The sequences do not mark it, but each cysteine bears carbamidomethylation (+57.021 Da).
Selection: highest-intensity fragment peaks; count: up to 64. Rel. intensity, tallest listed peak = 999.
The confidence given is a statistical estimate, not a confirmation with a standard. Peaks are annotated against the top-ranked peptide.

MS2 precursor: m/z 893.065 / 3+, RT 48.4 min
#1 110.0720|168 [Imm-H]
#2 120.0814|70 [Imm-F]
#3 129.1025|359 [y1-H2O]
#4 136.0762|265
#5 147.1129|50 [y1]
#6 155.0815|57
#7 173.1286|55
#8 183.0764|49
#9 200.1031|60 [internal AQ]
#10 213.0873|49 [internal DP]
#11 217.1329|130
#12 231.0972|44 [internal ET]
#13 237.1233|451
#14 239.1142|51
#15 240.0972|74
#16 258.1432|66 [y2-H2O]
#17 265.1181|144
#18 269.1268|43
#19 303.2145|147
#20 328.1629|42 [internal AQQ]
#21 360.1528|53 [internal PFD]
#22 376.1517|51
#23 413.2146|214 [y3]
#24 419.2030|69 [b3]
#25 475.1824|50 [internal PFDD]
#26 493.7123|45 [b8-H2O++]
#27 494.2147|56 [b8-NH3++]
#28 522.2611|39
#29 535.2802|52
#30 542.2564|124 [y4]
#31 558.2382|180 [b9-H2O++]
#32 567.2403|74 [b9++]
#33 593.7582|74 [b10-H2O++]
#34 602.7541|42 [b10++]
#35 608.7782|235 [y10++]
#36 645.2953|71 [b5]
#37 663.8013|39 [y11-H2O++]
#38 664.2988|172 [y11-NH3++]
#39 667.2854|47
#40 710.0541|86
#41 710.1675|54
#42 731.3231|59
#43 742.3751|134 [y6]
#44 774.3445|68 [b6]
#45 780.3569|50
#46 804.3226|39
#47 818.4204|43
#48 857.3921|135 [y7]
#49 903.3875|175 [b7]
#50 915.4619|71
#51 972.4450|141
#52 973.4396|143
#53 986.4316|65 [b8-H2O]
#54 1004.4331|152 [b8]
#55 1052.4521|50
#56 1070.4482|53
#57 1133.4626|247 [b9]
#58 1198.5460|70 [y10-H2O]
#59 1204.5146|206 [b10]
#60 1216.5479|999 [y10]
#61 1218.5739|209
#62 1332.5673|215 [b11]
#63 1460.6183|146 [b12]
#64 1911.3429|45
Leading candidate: FRDPEEETEAQQPFDDSLEHEK with an M+1 precursor
Reliability: 0.90
Competing matches: none
Modified residues: none
Chemical formula: C114H166N30O45
Theoretical neutral mass: 2675.1623 Da
Matched intensity: 65%
Bonds covered: 14 of 21
Observed mass: 2676.173 Da (M+1 peak)

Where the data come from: Source organism: Homo sapiens. MS2 fragmentation method: HCD.